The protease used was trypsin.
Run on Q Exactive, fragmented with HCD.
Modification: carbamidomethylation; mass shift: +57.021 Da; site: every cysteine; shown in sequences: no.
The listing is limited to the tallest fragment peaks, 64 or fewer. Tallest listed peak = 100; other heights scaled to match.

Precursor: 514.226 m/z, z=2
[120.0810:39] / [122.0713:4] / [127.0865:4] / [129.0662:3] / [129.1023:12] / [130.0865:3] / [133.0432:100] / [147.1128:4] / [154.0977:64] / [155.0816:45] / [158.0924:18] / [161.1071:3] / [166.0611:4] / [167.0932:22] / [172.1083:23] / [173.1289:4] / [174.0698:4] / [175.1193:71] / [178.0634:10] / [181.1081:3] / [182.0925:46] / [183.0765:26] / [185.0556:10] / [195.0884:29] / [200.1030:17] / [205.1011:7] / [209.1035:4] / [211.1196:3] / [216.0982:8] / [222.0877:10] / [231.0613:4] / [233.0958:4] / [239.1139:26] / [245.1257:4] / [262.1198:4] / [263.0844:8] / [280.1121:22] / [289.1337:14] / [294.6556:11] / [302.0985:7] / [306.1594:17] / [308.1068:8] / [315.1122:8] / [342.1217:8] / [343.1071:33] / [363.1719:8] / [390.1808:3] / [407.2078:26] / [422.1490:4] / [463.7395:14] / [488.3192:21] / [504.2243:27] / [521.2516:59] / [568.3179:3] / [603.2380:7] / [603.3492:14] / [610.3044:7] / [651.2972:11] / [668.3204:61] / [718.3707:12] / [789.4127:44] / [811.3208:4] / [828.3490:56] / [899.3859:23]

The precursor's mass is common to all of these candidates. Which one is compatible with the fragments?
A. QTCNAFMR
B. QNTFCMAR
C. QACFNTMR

Option C, QACFNTMR.

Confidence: 99%
Matched peaks:
- 175.1193: y1 +R
- 306.1594: y2 +M
- 407.2078: y3 +T
- 521.2516: y4 +N
- 668.3204: y5 +F
- 828.3490: y6 +C
- 899.3859: y7 +A
- 200.1030: b2 +QA
- 158.0924: y1-NH3
- 289.1337: y2-NH3
- 390.1808: y3-NH3
- 504.2243: y4-NH3
- 651.2972: y5-NH3
- 811.3208: y6-NH3
- 182.0925: b2-H2O
- 183.0765: b2-NH3
- 342.1217: b3-H2O
- 343.1071: b3-NH3
- 603.2380: b5-H2O
- 172.1083: a2
- 205.1011: internal TM-CO
- 216.0982: internal NT
- 233.0958: internal TM
- 262.1198: internal FN
- 280.1121: internal CF-CO
- 308.1068: internal CF
- 422.1490: internal CFN
- 120.0810: Imm-F
- 133.0432: Imm-C(cam)